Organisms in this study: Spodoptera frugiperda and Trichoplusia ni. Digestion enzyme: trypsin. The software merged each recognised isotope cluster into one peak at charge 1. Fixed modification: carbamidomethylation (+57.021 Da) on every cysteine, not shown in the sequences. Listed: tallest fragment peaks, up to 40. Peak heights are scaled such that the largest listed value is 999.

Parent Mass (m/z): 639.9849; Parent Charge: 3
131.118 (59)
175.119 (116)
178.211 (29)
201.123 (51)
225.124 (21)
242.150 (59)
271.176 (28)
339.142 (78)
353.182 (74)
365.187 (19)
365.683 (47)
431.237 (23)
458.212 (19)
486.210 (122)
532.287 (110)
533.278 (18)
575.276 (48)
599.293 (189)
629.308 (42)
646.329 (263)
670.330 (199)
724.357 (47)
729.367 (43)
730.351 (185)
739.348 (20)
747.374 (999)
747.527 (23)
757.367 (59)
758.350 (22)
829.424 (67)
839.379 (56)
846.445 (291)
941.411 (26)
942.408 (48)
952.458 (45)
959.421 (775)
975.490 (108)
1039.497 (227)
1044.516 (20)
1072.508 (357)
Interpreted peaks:
  175.119 y1
  201.123 internal-VT
  339.142 b3
  365.187 y6-18^2+
  365.683 y6-17^2+
  431.237 y3
  458.212 a4
  486.210 b4
  532.287 y4
  599.293 b5
  629.308 y5-17
  646.329 y5
  670.330 b6
  729.367 y6-18
  730.351 y6-17
  739.348 b7-18
  747.374 y6
  757.367 b7
  829.424 y7-17
  846.445 y7
  941.411 b9-18
  942.408 b9-17
  959.421 b9
  1044.516 a10
  1072.508 b10
Peptide call: NSHFIASSDLVTNTQQR (near certain)
Calculated mass: 1916.9341 Da
Cleavages seen: 12 of 16
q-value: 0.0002
Protein match: non-specific serine/threonine protein kinase (LOC113498229, A0A7E5W023)
Residues: 647-663
Residues whose order the peaks leave open: N1-H3, S8-D9